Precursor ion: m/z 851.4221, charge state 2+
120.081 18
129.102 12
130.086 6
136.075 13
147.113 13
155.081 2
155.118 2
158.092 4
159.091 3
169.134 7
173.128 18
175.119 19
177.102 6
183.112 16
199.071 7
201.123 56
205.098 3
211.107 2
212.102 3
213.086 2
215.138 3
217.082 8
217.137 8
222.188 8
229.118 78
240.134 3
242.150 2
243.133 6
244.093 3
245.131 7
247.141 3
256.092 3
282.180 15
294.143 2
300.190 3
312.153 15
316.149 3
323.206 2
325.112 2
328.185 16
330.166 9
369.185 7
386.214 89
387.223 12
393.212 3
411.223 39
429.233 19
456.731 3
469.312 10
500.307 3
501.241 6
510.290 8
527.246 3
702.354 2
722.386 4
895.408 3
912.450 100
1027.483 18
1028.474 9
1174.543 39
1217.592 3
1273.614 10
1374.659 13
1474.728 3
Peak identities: 175.119 (y1 +R); 386.214 (y3 +PN); 501.241 (y4 +D); 912.450 (y8); 456.731 (y8 2+); 1027.483 (y9 +D); 1174.543 (y10 +F); 1273.614 (y11 +V); 1374.659 (y12 +T); 229.118 (b2 +VE); 328.185 (b3 +V); 429.233 (b4 +T); 158.092 (y1-NH3); 369.185 (y3-NH3); 211.107 (b2-H2O); 411.223 (b4-H2O); 510.290 (b5-H2O); 201.123 (a2); 300.190 (a3); 212.102 (PN internal); 213.086 (DP internal); 247.141 (VF internal); 312.153 (EVT-H2O internal); 316.149 (SLD internal); 330.166 (EVT internal); 527.246 (PNSLD internal); 120.081 (F immonium)
Peptide call: VEVTVFDPNSLDPNR (prob. 99%)
PTMs: none | Error: -4.3 ppm | Bonds covered: 9 of 14 | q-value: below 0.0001 | Protein: Endoplasmic reticulum-Golgi intermediate compartment protein 3 (Ergic3, Q9CQE7) | Protein positions: 127-141

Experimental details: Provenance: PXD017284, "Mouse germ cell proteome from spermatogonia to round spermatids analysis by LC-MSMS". The sample originates from Mus musculus. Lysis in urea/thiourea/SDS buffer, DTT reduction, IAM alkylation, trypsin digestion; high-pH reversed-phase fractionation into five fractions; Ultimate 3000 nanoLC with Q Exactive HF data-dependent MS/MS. Recorded for this sample: material: male germ cells; time: round spermatids; fraction: fraction 1. Enzymatic digestion was performed using trypsin. Setup: Q Exactive HF, HCD.